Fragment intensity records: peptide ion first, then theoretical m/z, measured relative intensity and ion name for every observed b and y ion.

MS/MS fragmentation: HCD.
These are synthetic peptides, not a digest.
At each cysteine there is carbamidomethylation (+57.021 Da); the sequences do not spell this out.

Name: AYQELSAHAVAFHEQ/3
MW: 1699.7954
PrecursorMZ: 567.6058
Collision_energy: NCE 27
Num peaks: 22
147.076 8 y1
235.108 32 b2
276.119 4 y2
363.166 9 b3
413.178 9 y3
450.714 1 b8++
469.728 12 y8++
492.209 6 b4
505.246 8 y9++
548.762 30 y10++
560.246 8 y4
605.293 35 b5
631.283 14 y5
669.826 70 y12++
730.352 11 y6
733.855 100 y13++
801.389 14 y7
815.386 9 y14++
938.448 6 y8
1009.485 3 y9
1096.517 4 y10
1209.601 1 y11

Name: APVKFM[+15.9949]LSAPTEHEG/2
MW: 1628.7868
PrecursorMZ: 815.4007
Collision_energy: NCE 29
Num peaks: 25
169.097 52 b2
268.166 40 b3
342.141 92 y3
396.261 32 b4
471.183 10 y4
543.329 20 b5
572.231 5 y5
669.284 100 y6
681.822 40 y12++
690.364 15 b6
713.363 32 b13++
731.356 10 y13++
740.321 32 y7
777.885 35 b14++
779.882 25 y14++
803.448 15 b7
827.353 38 y8
890.480 10 b8
940.437 27 y9
961.518 30 b9
1087.472 20 y10
1234.541 38 y11
1288.661 25 b12
1362.636 12 y12
1461.704 5 y13

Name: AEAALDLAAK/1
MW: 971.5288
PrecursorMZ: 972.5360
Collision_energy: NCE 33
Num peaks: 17
147.113 8 y1
201.087 21 b2
218.150 23 y2
272.124 64 b3
289.187 38 y3
343.161 64 b4
402.271 64 y4
456.245 25 b5
517.298 45 y5
571.272 100 b6
630.382 22 y6
684.356 40 b7
701.419 16 y7
755.393 29 b8
772.456 19 y8
826.430 11 b9
901.499 3 y9

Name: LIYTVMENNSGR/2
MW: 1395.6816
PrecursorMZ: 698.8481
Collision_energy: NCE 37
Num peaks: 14
175.119 37 y1
227.175 53 b2
232.140 6 y2
319.172 8 y3
390.239 4 b3
404.174 4 y7++
433.215 5 y4
491.286 5 b4
547.258 36 y5
676.301 39 y6
807.341 100 y7
906.410 48 y8
1007.457 53 y9
1170.521 72 y10

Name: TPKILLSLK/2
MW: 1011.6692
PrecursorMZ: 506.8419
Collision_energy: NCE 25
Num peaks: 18
147.113 21 y1
199.108 15 b2
260.197 6 y2
327.203 8 b3
347.229 7 y3
377.247 1 b7++
407.792 100 y7++
440.287 8 b4
456.318 60 y8++
460.313 6 y4
553.371 4 b5
573.397 19 y5
666.455 7 b6
686.481 27 y6
753.487 10 b7
814.576 23 y7
866.571 12 b8
911.629 2 y8

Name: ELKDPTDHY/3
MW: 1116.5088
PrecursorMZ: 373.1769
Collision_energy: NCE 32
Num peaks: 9
182.081 65 y1
316.637 12 y5++
319.140 100 y2
434.167 72 y3
438.198 2 y7++
486.256 9 b4
535.215 47 y4
632.267 33 y5
747.294 7 y6

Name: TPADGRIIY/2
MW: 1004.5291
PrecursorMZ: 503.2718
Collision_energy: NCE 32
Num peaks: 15
182.081 15 y1
199.108 20 b2
270.145 5 b3
295.165 3 y2
299.651 3 b6++
356.193 6 b7++
385.172 2 b4
412.735 5 b8++
452.748 93 y8++
621.372 37 y5
711.378 6 b7
736.399 57 y6
807.436 100 y7
824.462 5 b8
904.489 21 y8

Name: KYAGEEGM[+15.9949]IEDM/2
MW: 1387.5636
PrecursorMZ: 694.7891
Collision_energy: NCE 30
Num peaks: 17
150.058 71 y1
265.085 95 y2
292.166 10 b2
363.203 11 b3
368.169 9 b7++
394.128 12 y3
441.687 31 b8++
498.229 6 b9++
507.212 7 y4
549.267 20 b5
620.264 5 b11++
678.309 22 b6
735.331 36 b7
882.366 100 b8
995.450 58 b9
1124.493 35 b10
1239.520 24 b11

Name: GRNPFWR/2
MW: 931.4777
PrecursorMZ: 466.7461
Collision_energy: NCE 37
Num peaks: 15
175.119 85 y1
213.116 1 b4++
214.130 35 b2
303.163 19 y4++
328.173 54 b3
360.185 2 y5++
361.198 23 y2
379.690 3 b6++
425.226 5 b4
438.235 3 y6++
508.267 20 y3
572.294 65 b5
605.319 100 y4
719.362 50 y5
758.373 14 b6

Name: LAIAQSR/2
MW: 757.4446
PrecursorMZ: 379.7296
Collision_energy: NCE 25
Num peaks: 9
175.119 2 y1
185.128 42 b2
262.151 4 y2
287.669 13 y5++
298.213 4 b3
390.210 19 y3
461.247 73 y4
574.331 100 y5
645.368 43 y6

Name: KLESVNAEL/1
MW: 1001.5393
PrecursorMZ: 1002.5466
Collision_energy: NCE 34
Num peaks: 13
242.186 24 b2
261.145 7 y2
332.182 3 y3
371.229 59 b3
446.225 7 y4
458.261 39 b4
557.329 100 b5
632.325 2 y6
671.372 39 b6
742.409 58 b7
761.368 3 y7
871.452 55 b8
874.452 2 y8